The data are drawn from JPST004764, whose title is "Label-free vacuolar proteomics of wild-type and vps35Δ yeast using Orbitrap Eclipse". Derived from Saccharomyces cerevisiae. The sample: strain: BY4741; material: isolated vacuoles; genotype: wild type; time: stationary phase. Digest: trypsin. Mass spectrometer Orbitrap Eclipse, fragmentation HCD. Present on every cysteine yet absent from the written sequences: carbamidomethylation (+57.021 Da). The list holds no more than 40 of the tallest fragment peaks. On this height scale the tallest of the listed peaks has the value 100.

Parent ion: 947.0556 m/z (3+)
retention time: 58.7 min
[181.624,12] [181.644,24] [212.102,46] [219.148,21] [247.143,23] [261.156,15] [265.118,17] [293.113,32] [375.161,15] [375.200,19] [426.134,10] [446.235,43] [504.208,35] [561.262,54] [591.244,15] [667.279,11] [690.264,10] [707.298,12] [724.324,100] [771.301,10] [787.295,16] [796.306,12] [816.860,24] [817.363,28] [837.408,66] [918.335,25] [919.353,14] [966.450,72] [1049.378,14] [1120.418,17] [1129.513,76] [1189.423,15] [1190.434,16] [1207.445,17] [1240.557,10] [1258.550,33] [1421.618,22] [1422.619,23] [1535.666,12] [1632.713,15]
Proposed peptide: VFM[+15.9949]DYDMMASPNYEYEIYDANNK
Reliability: toss-up, 50%
Lower-ranked matches: VFMDYDM[+15.9949]MASPNYEYEIYDANNK (toss-up, 45%)
Source protein: Aminopeptidase Y (APE3, P37302)
Residues: 382-404
What each peak is (best match): 261.156 y2, 375.200 y3, 446.235 y4, 561.262 y5, 724.324 y6, 837.408 y7, 966.450 y8, 1129.513 y9, 1258.550 y10, 1421.618 y11, 1535.666 y12, 1632.713 y13, 816.860 y13^2, 247.143 b2, 787.295 b6, 918.335 b7, 1049.378 b8, 1120.418 b9, 1207.445 b10, 707.298 y6-NH3, 1189.423 b10-H2O, 219.148 a2, 212.102 int(PN), 265.118 int(YE-CO), 293.113 int(YE), 426.134 int(M[+15.9949]DY), 504.208 int(PNYE), 817.363 y13^2 M+1, 1190.434 b10-H2O M+1, 1422.619 y11 M+1